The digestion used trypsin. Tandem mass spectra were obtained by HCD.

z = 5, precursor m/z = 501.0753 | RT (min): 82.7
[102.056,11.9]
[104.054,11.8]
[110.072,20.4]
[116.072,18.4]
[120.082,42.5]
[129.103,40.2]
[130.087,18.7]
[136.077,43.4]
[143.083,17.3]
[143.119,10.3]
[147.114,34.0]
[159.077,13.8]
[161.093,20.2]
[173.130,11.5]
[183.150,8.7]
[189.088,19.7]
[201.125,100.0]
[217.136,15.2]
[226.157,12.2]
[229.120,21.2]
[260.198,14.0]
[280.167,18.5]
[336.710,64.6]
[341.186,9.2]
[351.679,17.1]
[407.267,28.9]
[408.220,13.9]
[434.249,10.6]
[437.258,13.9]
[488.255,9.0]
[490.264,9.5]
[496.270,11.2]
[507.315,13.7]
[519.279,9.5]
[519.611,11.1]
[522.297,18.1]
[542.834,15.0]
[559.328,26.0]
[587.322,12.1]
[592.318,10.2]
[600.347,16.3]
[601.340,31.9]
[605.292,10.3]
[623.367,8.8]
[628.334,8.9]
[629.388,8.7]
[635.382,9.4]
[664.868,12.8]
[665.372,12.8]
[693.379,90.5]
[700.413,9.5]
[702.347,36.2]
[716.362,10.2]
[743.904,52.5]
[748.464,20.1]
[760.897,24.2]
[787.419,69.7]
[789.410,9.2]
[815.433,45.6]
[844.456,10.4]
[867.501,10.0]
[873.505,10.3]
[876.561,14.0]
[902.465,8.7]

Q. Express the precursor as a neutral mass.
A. With 1.00728 as the proton mass, (m/z − 1.00728) × 5 = 2500.340 Da.

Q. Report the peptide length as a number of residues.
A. Peptide length = 22 residues.

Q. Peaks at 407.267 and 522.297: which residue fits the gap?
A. Peak-to-peak difference 115.030; matches aspartate (D), residue mass 115.027.

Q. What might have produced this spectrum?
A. LPKDFVDLSTGEDAHKLIDFLK, probability 0.99

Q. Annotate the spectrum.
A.
- 147.114: y1
- 260.198: y2
- 407.267: y3
- 522.297: y4
- 635.382: y5
- 748.464: y6
- 876.561: y7
- 507.315: y8(2+)
- 542.834: y9(2+)
- 600.347: y10(2+)
- 664.868: y11(2+)
- 693.379: y12(2+)
- 743.904: y13(2+)
- 496.270: y13(3+)
- 787.419: y14(2+)
- 601.340: b5
- 700.413: b6
- 815.433: b7
- 408.220: b7(2+)
- 587.322: b11(2+)
- 129.103: y1-H2O
- 130.087: y1-NH3
- 183.150: a2
- 159.077: internal TG
- 161.093: internal ST-CO
- 173.130: internal LS-CO
- 189.088: internal ST
- 201.125: internal LS
- 226.157: internal PK
- 229.120: internal DL
- 341.186: internal PKD
- 488.255: internal PKDF
- 702.347: internal PKDFVD
- 102.056: imm E
- 110.072: imm H
- 120.082: imm F
- 665.372: y11(2+)+i

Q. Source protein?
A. Translation initiation factor eIF2 assembly protein (CDC123, O75794), residues 306 to 327.

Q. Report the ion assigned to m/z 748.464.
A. The peak at m/z 748.464 is y6: the last 6 residues (LIDFLK), charge 1+.